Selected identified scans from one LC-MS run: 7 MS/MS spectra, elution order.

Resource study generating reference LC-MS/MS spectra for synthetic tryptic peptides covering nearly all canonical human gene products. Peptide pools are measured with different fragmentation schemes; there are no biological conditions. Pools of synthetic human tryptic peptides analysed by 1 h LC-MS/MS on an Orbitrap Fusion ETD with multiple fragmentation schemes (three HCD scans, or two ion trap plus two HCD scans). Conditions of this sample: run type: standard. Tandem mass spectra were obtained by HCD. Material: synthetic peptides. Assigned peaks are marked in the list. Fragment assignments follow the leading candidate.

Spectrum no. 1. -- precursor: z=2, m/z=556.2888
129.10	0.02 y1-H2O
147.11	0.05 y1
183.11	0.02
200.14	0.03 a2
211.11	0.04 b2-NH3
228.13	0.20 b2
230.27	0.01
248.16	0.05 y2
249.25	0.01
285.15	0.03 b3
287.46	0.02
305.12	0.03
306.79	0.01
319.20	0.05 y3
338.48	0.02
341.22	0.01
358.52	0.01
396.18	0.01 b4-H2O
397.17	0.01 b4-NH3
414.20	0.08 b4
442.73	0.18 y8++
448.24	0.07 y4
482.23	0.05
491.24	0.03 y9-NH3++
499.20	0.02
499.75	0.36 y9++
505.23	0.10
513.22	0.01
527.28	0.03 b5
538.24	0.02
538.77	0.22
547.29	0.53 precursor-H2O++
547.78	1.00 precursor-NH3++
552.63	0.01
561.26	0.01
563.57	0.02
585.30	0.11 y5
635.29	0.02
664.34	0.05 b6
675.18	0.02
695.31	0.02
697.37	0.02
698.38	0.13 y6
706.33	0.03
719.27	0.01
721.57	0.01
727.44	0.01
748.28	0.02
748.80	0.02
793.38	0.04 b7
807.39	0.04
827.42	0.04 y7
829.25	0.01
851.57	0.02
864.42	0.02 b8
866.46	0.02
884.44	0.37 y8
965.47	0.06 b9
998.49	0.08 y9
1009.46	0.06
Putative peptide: LNGELHEATK
How sure: 0.99

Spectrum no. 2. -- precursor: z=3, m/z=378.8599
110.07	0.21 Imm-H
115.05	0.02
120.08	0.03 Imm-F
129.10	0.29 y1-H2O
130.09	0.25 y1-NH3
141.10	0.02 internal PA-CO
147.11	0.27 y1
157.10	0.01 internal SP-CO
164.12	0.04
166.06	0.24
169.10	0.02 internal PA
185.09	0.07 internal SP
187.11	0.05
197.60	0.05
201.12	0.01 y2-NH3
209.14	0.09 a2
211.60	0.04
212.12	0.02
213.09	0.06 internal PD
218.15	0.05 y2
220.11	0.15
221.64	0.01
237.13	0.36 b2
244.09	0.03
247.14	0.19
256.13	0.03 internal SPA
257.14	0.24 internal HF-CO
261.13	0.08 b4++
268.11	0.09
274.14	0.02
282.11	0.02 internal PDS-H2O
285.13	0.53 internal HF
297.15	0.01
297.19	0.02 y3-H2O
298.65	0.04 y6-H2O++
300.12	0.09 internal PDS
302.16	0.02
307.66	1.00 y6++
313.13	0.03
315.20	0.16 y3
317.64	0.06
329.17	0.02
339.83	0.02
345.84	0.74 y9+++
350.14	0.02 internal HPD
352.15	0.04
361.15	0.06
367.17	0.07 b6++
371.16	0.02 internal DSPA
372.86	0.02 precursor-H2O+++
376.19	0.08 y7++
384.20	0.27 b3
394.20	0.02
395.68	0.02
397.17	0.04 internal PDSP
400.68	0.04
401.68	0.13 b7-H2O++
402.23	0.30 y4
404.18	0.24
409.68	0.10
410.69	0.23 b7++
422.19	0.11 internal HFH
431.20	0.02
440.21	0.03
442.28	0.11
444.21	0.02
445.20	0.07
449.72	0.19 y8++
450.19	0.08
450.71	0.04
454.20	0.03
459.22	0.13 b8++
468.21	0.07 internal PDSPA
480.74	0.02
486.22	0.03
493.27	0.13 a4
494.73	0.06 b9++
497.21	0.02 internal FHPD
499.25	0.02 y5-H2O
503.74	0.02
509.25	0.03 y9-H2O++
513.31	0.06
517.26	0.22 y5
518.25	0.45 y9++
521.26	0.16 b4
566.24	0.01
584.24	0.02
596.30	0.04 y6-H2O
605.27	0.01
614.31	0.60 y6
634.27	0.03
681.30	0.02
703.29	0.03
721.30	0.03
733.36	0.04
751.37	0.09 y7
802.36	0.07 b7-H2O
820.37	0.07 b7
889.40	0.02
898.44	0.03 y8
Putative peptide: VHFHPDSPAK
How sure: 0.99

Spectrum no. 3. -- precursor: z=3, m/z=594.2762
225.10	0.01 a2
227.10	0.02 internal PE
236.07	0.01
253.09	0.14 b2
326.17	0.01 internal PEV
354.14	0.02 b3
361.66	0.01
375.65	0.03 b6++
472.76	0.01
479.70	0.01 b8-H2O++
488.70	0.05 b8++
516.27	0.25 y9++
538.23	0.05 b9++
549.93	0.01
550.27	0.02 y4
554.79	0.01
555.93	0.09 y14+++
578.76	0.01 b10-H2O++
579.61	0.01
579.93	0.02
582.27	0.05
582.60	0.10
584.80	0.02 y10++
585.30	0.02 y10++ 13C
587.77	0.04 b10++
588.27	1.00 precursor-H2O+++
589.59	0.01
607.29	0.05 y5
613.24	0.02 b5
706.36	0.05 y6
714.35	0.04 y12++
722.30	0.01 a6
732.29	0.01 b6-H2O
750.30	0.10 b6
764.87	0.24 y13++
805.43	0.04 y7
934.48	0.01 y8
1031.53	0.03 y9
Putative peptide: DHTC[Carbamidomethyl]VHPEVVGNFNR
How sure: 0.99

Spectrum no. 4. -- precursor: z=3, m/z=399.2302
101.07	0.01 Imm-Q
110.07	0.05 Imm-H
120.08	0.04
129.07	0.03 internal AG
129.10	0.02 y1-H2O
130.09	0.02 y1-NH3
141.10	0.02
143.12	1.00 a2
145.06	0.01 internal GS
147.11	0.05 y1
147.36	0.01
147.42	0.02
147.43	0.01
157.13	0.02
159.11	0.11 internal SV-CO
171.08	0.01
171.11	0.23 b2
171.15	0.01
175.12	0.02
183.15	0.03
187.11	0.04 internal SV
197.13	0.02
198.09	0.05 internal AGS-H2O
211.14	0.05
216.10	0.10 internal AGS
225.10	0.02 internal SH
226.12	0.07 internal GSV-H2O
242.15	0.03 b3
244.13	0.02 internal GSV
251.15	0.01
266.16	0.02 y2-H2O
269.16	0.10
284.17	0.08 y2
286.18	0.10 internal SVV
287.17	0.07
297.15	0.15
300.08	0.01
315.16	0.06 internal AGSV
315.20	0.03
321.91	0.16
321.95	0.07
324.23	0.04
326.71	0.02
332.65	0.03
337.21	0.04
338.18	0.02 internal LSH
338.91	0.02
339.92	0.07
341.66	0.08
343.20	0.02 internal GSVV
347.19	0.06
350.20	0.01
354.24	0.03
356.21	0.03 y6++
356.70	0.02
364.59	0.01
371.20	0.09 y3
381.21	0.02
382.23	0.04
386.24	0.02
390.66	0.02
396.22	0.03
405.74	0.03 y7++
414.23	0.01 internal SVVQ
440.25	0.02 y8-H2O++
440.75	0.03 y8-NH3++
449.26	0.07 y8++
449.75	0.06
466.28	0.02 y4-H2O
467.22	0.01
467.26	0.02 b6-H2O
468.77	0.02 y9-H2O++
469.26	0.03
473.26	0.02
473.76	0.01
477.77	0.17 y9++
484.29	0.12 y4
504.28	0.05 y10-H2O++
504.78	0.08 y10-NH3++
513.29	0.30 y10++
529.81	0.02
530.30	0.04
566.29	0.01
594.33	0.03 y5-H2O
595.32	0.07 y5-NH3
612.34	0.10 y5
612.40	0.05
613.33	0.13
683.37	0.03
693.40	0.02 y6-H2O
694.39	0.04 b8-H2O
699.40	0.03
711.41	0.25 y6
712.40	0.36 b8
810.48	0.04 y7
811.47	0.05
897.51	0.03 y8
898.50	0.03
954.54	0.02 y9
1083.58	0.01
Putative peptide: GLAGSVVQLSHK
How sure: 0.99

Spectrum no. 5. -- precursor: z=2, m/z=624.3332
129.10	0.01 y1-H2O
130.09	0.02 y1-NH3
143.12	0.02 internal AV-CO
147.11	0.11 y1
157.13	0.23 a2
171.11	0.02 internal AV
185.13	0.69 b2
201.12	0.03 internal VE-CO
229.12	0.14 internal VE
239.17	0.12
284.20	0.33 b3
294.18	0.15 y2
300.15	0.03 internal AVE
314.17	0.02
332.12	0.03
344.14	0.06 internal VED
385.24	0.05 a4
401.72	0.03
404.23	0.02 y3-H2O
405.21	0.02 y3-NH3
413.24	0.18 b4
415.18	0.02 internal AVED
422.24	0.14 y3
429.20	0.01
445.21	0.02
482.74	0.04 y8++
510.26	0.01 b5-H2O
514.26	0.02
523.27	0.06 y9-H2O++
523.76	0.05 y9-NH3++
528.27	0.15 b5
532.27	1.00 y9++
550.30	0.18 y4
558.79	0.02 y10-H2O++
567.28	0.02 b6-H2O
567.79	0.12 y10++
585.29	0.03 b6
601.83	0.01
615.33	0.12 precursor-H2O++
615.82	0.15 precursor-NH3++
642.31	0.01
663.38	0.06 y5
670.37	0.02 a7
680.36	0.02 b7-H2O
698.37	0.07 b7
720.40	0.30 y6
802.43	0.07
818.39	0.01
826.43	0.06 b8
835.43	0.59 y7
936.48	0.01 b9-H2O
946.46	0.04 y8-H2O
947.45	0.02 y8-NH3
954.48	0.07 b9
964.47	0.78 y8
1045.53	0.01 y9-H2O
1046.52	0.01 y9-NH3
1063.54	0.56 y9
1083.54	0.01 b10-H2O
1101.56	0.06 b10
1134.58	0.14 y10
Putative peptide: LAVEDGLQQFK
How sure: 0.99

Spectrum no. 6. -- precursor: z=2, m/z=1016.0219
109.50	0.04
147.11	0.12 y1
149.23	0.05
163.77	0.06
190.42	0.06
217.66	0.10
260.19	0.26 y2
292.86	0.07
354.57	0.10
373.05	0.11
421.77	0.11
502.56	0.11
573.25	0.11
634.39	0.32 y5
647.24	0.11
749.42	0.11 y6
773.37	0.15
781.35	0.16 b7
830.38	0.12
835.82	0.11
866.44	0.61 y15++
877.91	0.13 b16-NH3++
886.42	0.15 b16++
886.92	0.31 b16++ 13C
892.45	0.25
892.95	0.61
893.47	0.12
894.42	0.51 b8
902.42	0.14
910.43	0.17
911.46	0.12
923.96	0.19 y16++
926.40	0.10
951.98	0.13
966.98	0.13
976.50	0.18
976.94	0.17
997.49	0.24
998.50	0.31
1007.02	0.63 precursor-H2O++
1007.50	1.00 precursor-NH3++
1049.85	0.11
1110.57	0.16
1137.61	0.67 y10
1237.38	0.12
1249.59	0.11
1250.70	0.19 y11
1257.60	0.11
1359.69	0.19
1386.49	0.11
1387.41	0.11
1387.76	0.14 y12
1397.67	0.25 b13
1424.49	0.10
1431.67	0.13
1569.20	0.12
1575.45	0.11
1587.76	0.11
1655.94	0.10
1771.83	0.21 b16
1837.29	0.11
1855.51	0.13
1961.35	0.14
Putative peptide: IADSQEHISTSIDFNIIK
How sure: 0.99

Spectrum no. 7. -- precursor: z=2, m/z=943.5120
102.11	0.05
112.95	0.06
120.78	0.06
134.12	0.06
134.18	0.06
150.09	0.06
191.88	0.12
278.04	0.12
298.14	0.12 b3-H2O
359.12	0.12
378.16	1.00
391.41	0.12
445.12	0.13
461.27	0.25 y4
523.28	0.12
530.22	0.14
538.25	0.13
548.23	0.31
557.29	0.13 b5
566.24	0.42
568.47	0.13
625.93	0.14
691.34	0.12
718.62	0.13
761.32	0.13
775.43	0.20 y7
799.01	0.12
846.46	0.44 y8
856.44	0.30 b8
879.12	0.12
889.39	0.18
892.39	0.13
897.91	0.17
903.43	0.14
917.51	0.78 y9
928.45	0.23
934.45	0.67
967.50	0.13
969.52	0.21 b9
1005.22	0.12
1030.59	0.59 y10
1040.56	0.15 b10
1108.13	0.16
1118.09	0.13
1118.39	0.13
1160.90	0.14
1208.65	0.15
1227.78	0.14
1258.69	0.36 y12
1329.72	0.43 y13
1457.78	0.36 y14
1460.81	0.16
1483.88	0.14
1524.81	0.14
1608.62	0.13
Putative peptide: IDSIQADILAANTVNVTK
How sure: 0.90